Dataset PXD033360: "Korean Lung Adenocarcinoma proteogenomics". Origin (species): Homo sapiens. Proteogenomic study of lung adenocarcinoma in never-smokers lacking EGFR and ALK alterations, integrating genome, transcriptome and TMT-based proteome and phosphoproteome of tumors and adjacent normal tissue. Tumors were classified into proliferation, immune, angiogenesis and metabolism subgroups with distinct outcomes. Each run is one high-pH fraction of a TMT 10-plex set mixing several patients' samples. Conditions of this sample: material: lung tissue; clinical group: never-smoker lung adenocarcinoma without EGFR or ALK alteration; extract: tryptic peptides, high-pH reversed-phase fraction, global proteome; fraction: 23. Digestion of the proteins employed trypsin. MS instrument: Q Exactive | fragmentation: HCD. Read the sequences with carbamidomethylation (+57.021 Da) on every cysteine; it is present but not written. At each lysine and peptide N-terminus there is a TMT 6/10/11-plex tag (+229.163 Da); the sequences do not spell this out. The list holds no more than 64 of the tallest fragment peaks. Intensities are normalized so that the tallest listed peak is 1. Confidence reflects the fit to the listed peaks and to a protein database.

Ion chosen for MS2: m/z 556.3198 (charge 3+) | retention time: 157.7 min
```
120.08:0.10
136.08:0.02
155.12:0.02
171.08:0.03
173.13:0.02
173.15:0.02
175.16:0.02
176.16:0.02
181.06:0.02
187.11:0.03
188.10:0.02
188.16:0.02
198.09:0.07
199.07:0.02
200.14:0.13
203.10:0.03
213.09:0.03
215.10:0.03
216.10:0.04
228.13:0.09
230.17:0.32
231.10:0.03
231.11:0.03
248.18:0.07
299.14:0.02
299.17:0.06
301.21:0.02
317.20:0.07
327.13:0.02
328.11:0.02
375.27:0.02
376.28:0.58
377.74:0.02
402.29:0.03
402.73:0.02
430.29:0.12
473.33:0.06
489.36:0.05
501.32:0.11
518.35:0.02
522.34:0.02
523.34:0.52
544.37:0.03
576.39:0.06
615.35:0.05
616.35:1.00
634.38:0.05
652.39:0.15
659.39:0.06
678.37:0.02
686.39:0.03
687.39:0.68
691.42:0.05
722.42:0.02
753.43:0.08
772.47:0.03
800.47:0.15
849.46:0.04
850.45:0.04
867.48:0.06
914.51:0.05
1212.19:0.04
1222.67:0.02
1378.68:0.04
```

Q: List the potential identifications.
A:
  SLADAINTEFK (prob. 0.99)

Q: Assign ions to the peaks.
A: b4 at 616.35, b5 at 687.39, y1 at 376.28, y2 at 523.34, intact tag at 230.17, b6 at 800.47, y3 at 652.39, int IN-CO at 200.14, b2 at 430.29, b3 at 501.32, F immonium at 120.08, int IN at 228.13, y4 at 753.43, int NT-H2O at 198.09, b1 at 317.20, a3 at 473.33, y5 at 867.48, a5 at 659.39, int AIN at 299.17, y3-H2O at 634.38, b7 at 914.51, y5-NH3 at 850.45, int NT at 216.10, y5-H2O at 849.46, a6 at 772.47, a2 at 402.29, int TE-CO at 203.10, int TE-H2O at 213.09, int TE at 231.10, int NT-CO at 188.10

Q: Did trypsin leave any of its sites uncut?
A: Missed sites: 0.